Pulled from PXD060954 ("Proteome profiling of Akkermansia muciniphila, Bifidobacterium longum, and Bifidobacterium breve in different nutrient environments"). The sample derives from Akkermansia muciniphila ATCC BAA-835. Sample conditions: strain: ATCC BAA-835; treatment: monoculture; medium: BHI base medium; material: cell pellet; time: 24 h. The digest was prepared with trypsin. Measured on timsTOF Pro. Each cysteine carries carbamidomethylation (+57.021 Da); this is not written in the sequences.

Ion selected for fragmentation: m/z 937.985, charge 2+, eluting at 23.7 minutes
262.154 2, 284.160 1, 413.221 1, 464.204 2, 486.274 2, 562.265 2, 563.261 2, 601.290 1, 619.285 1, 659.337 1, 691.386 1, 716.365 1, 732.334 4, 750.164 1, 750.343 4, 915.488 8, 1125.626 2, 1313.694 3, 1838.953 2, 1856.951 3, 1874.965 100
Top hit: FPSVMSTPIPQIISDSR (prob. 0.90)
PTMs: none
Calculated monoisotopic mass: 1873.9608 Da
Share of listed intensity explained: 88%
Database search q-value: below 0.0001
From protein: non-specific serine/threonine protein kinase (Amuc_1421, B2UKX1)
Position in protein: 413-429
Stretches of unproven order: F1-M5, S6-T7, P8-I9, P10-I13, S14-D15, S16-R17
Interpreted peaks: 262.154 y2, 464.204 y4, 915.488 y8, 1125.626 y10, 1313.694 y12, 562.265 b5, 750.343 b7, 413.221 b4-H2O, 732.334 b7-H2O, 1874.965 p